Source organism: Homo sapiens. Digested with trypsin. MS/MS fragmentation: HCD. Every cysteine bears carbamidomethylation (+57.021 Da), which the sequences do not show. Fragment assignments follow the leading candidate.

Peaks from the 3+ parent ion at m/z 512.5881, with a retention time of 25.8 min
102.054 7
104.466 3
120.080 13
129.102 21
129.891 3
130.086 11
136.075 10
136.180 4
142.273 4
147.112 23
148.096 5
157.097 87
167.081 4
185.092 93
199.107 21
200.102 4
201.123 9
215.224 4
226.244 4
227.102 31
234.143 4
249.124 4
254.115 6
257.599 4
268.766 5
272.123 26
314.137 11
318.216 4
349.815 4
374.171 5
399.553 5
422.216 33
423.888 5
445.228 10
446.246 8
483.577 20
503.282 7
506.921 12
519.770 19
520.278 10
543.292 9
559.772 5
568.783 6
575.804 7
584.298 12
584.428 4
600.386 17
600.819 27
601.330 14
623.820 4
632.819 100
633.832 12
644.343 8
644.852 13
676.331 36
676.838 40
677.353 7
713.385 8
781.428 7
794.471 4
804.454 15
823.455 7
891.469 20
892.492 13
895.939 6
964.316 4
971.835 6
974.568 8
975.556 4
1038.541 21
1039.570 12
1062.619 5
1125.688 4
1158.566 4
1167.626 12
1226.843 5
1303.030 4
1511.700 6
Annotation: 147.112 -> y1, 234.143 -> y2, 600.386 -> y5, 804.454 -> y7, 891.469 -> y8, 446.246 -> y8++, 1038.541 -> y9, 519.770 -> y9++, 584.298 -> y10++, 632.819 -> y11++, 422.216 -> y11+++, 676.331 -> y12++, 483.577 -> y13+++, 185.092 -> b2, 272.123 -> b3, 129.102 -> y1-H2O, 130.086 -> y1-NH3, 600.819 -> y11-CH4SO++, 623.820 -> y11-H2O++, 167.081 -> b2-H2O, 254.115 -> b3-H2O, 157.097 -> a2, 506.921 -> p-NH3+++, 199.107 -> PE-CO internal, 201.123 -> IS internal, 227.102 -> PE internal, 314.137 -> SPE internal, 374.171 -> PEF internal, 102.054 -> imm. E, 120.080 -> imm. F, 676.838 -> y12++ 13C
Suggested sequence: SPSPEFSGM[Oxidation]PRISK (0.99)
Mods: oxidation on M9
Theoretical neutral mass: 1534.7450 Da
Precursor mass error: -1.6 ppm
Order taken from the database: G8-M9, P10-I12